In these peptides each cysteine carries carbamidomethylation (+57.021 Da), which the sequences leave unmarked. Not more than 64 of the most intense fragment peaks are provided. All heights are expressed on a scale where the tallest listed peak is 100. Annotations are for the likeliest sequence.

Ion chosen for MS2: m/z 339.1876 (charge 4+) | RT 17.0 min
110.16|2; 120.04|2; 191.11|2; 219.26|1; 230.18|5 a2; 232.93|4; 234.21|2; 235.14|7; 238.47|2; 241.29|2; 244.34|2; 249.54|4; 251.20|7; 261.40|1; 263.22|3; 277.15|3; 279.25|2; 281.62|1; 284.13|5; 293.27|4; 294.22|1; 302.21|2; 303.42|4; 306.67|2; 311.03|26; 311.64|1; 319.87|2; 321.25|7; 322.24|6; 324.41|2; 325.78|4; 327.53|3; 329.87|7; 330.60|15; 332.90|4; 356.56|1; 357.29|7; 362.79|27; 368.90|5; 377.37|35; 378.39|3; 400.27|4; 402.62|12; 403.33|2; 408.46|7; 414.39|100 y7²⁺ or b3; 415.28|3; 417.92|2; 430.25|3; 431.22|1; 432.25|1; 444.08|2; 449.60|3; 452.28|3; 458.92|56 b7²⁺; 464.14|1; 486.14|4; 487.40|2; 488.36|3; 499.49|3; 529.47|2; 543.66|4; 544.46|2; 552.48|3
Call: KERLNQFFGSK - fairly confident
Modifications: none
Monoisotopic mass: 1352.7201 Da
Error: +0.9 ppm
Intensity explained: 36%
Backbone bonds with an ion: 1 of 10
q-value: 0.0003
Neutral mass: 1352.721 Da

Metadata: Species of origin: Staphylococcus aureus subsp. aureus str. Newman. Sample details: strain: Newman; material: cells; medium: chemically defined medium without methionine; treatment: methionine addition after methionine deprivation; dose: 10 mM methionine; time: 240 min after methionine addition; method: Orbitrap Elite, label-free. Protein digestion was performed with trypsin. Fragmented by CID. Fragment masses are of low resolution, good to about 0.5 m/z.